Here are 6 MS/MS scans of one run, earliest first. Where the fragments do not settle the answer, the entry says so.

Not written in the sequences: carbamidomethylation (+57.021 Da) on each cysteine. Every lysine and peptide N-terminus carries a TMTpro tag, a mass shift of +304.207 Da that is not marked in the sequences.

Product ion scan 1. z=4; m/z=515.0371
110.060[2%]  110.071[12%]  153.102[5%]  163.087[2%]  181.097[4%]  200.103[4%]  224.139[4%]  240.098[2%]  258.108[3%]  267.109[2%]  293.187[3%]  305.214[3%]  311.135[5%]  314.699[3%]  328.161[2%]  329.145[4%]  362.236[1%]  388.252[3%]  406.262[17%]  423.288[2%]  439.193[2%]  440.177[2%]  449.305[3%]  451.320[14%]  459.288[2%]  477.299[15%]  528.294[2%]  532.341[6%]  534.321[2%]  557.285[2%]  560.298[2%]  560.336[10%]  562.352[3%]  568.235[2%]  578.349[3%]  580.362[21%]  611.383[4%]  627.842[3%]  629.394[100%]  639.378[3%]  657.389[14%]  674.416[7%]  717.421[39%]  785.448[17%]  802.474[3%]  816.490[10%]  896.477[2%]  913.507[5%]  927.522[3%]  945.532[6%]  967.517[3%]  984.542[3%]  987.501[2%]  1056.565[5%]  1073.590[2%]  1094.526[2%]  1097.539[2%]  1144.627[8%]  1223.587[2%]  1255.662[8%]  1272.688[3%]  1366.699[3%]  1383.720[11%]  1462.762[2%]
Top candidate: unidentified

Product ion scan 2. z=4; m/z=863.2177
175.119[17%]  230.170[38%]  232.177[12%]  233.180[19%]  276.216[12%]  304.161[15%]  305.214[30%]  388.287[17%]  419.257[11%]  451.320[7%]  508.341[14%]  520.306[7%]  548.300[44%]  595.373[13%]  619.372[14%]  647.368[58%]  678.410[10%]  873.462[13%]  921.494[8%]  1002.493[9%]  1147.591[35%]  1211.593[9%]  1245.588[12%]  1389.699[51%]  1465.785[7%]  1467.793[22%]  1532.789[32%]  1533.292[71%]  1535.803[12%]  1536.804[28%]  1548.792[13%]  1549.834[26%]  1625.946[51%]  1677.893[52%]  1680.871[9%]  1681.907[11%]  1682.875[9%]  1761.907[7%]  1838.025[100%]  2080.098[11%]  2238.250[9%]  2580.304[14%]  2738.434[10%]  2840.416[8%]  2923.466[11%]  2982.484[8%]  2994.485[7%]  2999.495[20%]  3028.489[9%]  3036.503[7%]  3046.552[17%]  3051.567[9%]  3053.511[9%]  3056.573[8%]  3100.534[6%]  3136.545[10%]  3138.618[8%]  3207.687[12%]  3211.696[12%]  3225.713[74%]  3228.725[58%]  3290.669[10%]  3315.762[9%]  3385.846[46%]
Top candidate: NEVPEEQDQKKPENEM[Oxidation]SGK picked at isotope +1 - 0.90; NEVPEEQDQKKP[Oxidation]ENEMSGK picked at isotope +1 - 0.10
The site of the modification is ambiguous.
Ions assigned under the best match: 305.21 is intact tag | 419.26 is b1 | 451.32 is y1 | 508.34 is y2 | 520.31 is a2 | 548.30 is b2 | 595.37 is y3 | 619.37 is a3 | 647.37 is b3 | 678.41 is y4-CH4SO | 873.46 is b5 | 921.49 is y6-CH4SO | 1147.59 is y8-CH4SO | 1211.59 is y8 | 1245.59 is b8 | 2238.25 is b11 | 2923.47 is b17-H2O

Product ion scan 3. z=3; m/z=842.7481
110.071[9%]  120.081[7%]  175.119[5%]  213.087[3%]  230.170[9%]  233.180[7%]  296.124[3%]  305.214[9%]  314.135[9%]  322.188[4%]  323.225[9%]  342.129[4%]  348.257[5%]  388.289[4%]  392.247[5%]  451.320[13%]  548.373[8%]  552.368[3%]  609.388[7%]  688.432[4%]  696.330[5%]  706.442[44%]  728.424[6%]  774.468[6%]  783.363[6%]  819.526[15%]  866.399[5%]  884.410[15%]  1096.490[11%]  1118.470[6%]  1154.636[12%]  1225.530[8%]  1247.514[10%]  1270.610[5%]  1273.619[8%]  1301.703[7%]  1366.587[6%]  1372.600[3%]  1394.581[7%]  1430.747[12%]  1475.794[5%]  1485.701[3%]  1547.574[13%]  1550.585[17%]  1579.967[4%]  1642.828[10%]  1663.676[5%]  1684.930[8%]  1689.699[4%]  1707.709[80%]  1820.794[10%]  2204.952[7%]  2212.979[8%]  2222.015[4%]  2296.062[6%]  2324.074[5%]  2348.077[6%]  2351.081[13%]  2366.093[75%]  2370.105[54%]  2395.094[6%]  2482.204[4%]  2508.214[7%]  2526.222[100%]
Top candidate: no reliable match

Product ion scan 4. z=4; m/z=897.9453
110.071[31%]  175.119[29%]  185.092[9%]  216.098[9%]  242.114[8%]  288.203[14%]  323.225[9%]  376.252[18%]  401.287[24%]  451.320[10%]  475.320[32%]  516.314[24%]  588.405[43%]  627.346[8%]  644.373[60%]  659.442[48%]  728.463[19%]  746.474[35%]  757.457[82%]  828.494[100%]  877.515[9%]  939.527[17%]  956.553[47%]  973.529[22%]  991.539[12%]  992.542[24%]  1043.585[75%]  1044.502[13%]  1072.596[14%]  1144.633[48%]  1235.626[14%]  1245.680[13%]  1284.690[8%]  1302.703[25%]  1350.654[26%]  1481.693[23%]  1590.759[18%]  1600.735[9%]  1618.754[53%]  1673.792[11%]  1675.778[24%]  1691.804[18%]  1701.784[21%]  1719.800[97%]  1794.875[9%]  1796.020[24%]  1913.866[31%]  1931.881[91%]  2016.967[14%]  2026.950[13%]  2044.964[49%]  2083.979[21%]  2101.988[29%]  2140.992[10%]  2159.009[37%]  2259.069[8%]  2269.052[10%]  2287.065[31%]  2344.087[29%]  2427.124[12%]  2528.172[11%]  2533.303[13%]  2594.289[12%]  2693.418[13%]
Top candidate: AVLASMDNEN[Deamidated]MHTPDIGGQGTTSQAIQDIIR - 0.95; AVLASMDN[Deamidated]ENMHTPDIGGQGTTSQAIQDIIR - 0.05
The site of the modification is ambiguous.
Ions assigned under the best match: 110.07 is H immonium | 175.12 is y1 | 216.10 is internal SQ | 288.20 is y2 | 376.25 is b1 | 401.29 is y3 | 475.32 is b2 | 516.31 is y4 | 588.41 is b3 | 627.35 is y5-NH3 | 644.37 is y5 | 659.44 is b4 | 728.46 is b5-H2O | 746.47 is b5 | 757.46 is y6 | 828.49 is y7 | 877.52 is b6 | 939.53 is y8-NH3 | 956.55 is y8 | 992.54 is b7 | 1043.59 is y9 | 1144.63 is y10 | 1235.63 is b9 | 1245.68 is y11 | 1284.69 is y12-H2O | 1302.70 is y12 | 1350.65 is b10 | 1481.69 is b11 | 1590.76 is a12 | 1600.74 is b12-H2O | 1618.75 is b12 | 1691.80 is a13 | 1701.78 is b13-H2O | 1719.80 is b13 | 1794.88 is p++ | 1913.87 is b15-H2O | 1931.88 is b15 | 2016.97 is a16 | 2026.95 is b16-H2O | 2044.96 is b16 | 2083.98 is b17-H2O | 2101.99 is b17 | 2140.99 is b18-H2O | 2159.01 is b18 | 2259.07 is a19 | 2269.05 is b19-H2O | 2287.07 is b19 | 2344.09 is b20 | 2427.12 is b21-H2O | 2528.17 is b22-H2O

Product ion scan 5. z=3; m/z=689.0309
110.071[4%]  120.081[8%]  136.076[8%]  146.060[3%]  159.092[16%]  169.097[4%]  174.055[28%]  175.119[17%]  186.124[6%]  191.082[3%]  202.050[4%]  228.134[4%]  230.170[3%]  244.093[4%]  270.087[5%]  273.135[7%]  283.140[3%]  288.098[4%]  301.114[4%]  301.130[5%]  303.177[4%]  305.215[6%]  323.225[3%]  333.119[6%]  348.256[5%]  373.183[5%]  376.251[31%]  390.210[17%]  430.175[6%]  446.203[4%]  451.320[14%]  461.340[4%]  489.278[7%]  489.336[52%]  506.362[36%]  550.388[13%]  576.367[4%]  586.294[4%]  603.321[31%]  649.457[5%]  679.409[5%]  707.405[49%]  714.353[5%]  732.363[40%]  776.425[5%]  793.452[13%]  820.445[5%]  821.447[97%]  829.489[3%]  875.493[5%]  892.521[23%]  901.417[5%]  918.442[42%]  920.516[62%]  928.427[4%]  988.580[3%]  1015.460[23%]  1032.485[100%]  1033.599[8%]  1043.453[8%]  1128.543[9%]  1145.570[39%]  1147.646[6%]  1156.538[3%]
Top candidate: AIW[Dioxidation]NVINWENVSQR - 0.90
Ions assigned: 159.09 is W immonium | 175.12 is y1 | 228.13 is internal IN | 244.09 is internal EN | 273.14 is internal NW-CO | 301.13 is internal NW | 303.18 is y2 | 305.22 is intact tag | 333.12 is internal W[Dioxidation]N | 348.26 is a1 | 373.18 is y3-NH3 | 376.25 is b1 | 390.21 is y3 | 430.18 is internal NWE | 446.20 is internal IW[Dioxidation]N | 461.34 is a2 | 489.28 is y4 | 489.34 is b2 | 586.29 is y5-NH3 | 603.32 is y5 | 679.41 is a3 | 707.41 is b3 | 714.35 is y6-H2O | 732.36 is y6 | 793.45 is a4 | 821.45 is b4 | 892.52 is a5 | 901.42 is y7-NH3 | 918.44 is y7 | 920.52 is b5 | 1015.46 is y8-NH3 | 1032.49 is y8 | 1033.60 is b6 | 1128.54 is y9-NH3 | 1145.57 is y9 | 1147.65 is b7

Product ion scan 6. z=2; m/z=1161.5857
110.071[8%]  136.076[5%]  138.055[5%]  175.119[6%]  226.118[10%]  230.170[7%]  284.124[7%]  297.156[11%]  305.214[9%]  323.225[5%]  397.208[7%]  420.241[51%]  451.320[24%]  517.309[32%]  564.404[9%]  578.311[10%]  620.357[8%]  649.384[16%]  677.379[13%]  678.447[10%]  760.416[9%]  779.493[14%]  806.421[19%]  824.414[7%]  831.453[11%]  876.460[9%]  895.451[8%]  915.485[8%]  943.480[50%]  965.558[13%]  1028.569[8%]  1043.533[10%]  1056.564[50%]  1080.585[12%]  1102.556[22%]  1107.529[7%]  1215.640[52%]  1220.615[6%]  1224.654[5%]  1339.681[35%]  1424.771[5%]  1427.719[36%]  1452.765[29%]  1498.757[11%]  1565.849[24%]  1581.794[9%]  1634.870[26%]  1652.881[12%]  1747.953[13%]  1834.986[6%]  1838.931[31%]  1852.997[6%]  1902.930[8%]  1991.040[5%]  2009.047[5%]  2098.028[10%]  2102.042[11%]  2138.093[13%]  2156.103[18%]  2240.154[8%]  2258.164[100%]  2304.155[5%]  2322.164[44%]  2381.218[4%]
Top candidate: N[Deamidated]GTVM[Oxidation]APDLPEMLDLAGTR - 0.99
Ions assigned: 175.12 is y1 | 284.12 is internal APD | 305.21 is intact tag | 397.21 is internal APDL | 420.24 is b1 | 517.31 is y5 | 578.31 is b3 | 649.38 is a4 | 677.38 is b4 | 760.42 is b5-CH4SO | 824.41 is b5 | 831.45 is b6-CH4SO | 876.46 is y8 | 895.45 is b6 | 1043.53 is b8-CH4SO | 1102.56 is y10 | 1107.53 is b8 | 1215.64 is y11 | 1220.62 is b9 | 1427.72 is y13 | 1498.76 is y14 | 1581.79 is y15-CH4SO | 1838.93 is y18-CH4SO | 1902.93 is y18 | 2322.16 is p

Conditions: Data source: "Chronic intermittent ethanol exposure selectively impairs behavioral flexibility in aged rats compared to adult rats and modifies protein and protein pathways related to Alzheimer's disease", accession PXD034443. The specimen is from Rattus norvegicus. Conditions of this sample: material: hippocampus; time: aged (70 weeks old at start); tmt mix: ethanol gavage and water gavage rats; fraction: 18. Peptides were generated by digestion with trypsin. Mass spectrometer used: Q Exactive HF.